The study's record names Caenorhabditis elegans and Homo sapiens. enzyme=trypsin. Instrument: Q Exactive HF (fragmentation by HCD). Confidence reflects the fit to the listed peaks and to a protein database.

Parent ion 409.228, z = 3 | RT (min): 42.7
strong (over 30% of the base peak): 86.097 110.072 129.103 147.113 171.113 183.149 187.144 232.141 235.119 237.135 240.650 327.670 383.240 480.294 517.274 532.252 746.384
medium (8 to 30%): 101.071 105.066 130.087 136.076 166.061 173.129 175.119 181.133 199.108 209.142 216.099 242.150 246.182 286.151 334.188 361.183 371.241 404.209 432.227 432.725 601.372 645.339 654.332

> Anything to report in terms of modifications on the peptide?
No, none to report.

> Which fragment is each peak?
- 147.11: y1
- 246.18: y2
- 383.24: y3
- 480.29: y4
- 240.65: y4^2
- 371.24: b3
- 746.38: b6
- 129.10: y1-H2O
- 130.09: y1-NH3
- 517.27: b4-NH3
- 187.14: a2
- 209.14: internal HV-CO
- 235.12: internal PH
- 237.14: internal HV
- 334.19: internal PHV
- 532.25: internal RYPD
- 86.10: immonium L/I
- 110.07: immonium H
- 136.08: immonium Y

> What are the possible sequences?
TIRYPDPHVK, probability 0.99